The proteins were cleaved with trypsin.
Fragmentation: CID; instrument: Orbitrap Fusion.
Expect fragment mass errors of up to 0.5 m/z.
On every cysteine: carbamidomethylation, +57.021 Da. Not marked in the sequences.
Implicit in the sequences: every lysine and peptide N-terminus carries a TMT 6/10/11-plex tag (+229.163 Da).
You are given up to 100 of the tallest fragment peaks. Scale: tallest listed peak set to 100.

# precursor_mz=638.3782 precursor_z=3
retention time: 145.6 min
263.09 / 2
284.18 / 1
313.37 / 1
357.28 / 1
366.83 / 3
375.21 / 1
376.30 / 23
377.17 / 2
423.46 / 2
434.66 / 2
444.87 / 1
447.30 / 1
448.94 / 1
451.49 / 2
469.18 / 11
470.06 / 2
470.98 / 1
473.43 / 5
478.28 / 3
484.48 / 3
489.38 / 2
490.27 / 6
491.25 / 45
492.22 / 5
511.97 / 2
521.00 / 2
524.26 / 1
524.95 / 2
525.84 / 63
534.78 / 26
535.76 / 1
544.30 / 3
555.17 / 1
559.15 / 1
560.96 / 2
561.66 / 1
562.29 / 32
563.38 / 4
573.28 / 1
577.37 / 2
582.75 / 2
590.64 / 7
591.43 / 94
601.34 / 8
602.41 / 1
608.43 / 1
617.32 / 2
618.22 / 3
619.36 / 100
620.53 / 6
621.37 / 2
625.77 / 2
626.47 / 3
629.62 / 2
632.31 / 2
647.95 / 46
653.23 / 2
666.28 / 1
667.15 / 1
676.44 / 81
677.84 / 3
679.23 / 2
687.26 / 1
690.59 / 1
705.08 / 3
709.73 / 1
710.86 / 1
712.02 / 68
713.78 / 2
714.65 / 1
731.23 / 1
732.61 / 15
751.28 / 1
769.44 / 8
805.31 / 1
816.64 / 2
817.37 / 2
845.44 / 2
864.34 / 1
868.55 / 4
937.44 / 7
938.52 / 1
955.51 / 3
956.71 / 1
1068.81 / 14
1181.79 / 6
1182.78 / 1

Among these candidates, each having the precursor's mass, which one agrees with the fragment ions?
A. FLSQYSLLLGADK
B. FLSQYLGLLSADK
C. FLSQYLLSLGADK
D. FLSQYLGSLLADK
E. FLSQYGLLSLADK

A fits best. b and y ions matched: 17 for A, 10 for B, 14 for C, 10 for D and 10 for E.

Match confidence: confident, 99%
Fragment assignments:
  619.36 y4
  591.43 b8(2+)
  676.44 b10(2+)
  712.02 b11(2+)
  525.84 b7-H2O(2+)
  647.95 b9(2+)
  491.25 y2
  562.29 y3
  534.78 b7(2+)
  376.30 y1
  732.61 y5
  1068.81 b7
  469.18 b6-H2O(2+)
  601.34 y4-H2O
  937.44 b6-H2O
  490.27 b2
  1181.79 b8
  620.53 y4+i
  492.22 y2+i
  563.38 y3+i
  868.55 b5
  955.51 b6
  478.28 b6(2+)
  544.30 y3-H2O
  366.83 y5(2+)
  602.41 y4-H2O+i
  1182.78 b8+i
  938.52 b6-H2O+i